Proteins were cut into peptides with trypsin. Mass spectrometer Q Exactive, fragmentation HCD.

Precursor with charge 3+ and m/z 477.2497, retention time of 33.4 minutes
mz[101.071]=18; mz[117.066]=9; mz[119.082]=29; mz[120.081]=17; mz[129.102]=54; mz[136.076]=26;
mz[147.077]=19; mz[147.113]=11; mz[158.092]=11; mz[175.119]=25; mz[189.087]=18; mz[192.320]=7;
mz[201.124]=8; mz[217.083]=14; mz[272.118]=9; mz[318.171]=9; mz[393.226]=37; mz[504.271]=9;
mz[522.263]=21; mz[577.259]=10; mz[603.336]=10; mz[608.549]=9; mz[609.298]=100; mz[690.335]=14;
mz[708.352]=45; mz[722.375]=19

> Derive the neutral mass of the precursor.
A neutral mass of 1428.727 Da follows from (m/z − 1.00728) × 3.

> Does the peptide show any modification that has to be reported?
Modifications to report: none.

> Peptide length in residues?
The peptide is 12 residues long.

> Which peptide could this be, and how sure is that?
{"TDKSYLISEAFR": 0.99}

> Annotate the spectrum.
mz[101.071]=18 none; mz[117.066]=9 none; mz[119.082]=29 none; mz[120.081]=17 imm F; mz[129.102]=54 none; mz[136.076]=26 imm Y;
mz[147.077]=19 none; mz[147.113]=11 none; mz[158.092]=11 y1-NH3; mz[175.119]=25 y1; mz[189.087]=18 a2; mz[192.320]=7 none;
mz[201.124]=8 int. IS; mz[217.083]=14 b2; mz[272.118]=9 none; mz[318.171]=9 none; mz[393.226]=37 y3; mz[504.271]=9 none;
mz[522.263]=21 y4; mz[577.259]=10 b5-H2O; mz[603.336]=10 none; mz[608.549]=9 none; mz[609.298]=100 y5; mz[690.335]=14 b6-H2O;
mz[708.352]=45 b6; mz[722.375]=19 y6

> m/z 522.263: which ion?
m/z 522.263 represents y4, namely the last 4 residues (EAFR), charge 1+.

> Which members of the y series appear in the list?
y1, y3, y4, y5 and y6.

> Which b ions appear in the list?
b2 and b6.

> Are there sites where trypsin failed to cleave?
Yes, 1; the enzyme did not cut after K3.